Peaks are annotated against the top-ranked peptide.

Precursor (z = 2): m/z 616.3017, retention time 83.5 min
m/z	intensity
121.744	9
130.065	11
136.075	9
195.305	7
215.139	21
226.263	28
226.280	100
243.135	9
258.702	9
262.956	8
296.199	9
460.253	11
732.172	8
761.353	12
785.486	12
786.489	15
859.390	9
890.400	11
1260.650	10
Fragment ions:
- 460.253: y4
- 761.353: y6
- 890.400: y7
- 243.135: b2
- 215.139: a2
Peptide candidates:
1. ELVEWDGLDR (90%)
Monoisotopic mass: 1230.5881 Da
Precursor error: +0.6 ppm
Explained intensity: 21%
Bond coverage: 4 of 9
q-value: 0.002
Protein match: assimilatory sulfite reductase (ferredoxin) (CHLRE_16g693202v5, A0A2K3CSG3)
Protein positions: 464-473
Protein's organism: Chlamydomonas reinhardtii
Observed mass: 1230.589 Da

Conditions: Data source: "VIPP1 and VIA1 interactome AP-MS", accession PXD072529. The study covers Synechocystis sp. PCC 6803 and Chlamydomonas reinhardtii. The study identifies interaction partners of the chloroplast protein VIA1 and the thylakoid remodelling factor VIPP1, using FLAG and anti-VIPP1 co-immunoprecipitation with mass spectrometry in Chlamydomonas reinhardtii under standard and high light, in wild type and via1 backgrounds, with bead-only or untagged controls. A FLAG IP of a tagged VIA1 ortholog in Synechocystis sp. PCC 6803 tests conservation. Digitonin lysis, anti-VIPP1 (Protein A Dynabeads) or anti-FLAG M2 immunoprecipitation, SDS-PAGE, in-gel reduction, alkylation and trypsin digestion; nano-LC C18 with Orbitrap Exploris 480 FAIMS DDA or Orbitrap Astral DIA. The sample: extract: co-immunoprecipitation eluate, in-gel trypsin digest. Proteolysis: trypsin. Dissociation method: HCD.